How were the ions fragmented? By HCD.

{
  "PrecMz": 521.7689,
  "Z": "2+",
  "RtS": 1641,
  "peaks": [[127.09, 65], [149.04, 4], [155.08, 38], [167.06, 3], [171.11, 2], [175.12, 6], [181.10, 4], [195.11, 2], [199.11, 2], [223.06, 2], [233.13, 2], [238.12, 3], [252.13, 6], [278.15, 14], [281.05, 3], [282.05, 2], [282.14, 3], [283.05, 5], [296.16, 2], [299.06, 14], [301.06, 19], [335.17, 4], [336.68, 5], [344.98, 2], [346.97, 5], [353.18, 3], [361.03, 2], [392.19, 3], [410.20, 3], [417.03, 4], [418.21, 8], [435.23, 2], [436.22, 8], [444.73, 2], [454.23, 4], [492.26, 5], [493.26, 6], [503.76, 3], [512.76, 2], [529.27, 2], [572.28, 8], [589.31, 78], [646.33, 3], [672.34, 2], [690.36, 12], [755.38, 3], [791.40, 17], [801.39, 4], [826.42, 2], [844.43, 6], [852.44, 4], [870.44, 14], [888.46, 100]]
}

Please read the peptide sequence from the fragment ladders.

A precursor at m/z 521.7689 with charge 2+ means a neutral mass of 1041.523 Da.

y ladder, read from the C-terminal end, beginning with water plus a proton (19.018):
y1 175.12: +156.10 = R
y3 435.23: +260.11 = perhaps L/I + M(+15.99), or P + Y (order unknown)
y4 492.26: +57.03 = G
y5 589.31: +97.05 = P
y6 690.36: +101.05 = T
y7 791.40: +101.04 = T
y8 888.46: +97.06 = P
Last y ion to whole peptide (MH+): 154.07 = perhaps G + P (order unknown)

From the N-terminus, the b series, with one proton (1.007) as its origin:
b2 155.08: +154.07 = perhaps G + P (order unknown)
b3 252.13: +97.05 = P
b4 353.18: +101.05 = T
b5 454.23: +101.05 = T

Partial sequence: <gap 154.07>PTTPG<gap 260.11>R.

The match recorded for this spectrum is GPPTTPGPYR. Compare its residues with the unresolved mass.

154.07 = GP (calculated 154.074)
260.11 = PY (calculated 260.116)
The peptide's calculated mass is 1041.524 Da.

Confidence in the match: very strong
What each peak is: 127.09 a2 | 155.08 b2 | 171.11 int(PT-CO) | 175.12 y1 | 181.10 int(PT-H2O) | 195.11 int(PP) | 199.11 int(PT) | 252.13 b3 | 278.15 int(PPT-H2O) | 296.16 int(PPT) | 335.17 b4-H2O | 336.68 y6-H2O^2+ | 353.18 b4 | 418.21 y3-NH3 | 435.23 y3 | 436.22 b5-H2O | 444.73 y8^2+ | 454.23 b5 | 492.26 y4 | 493.26 y9^2+ | 512.76 precursor-H2O^2+ | 572.28 y5-NH3 | 589.31 y5 | 672.34 y6-H2O | 690.36 y6 | 791.40 y7 | 870.44 y8-H2O | 888.46 y8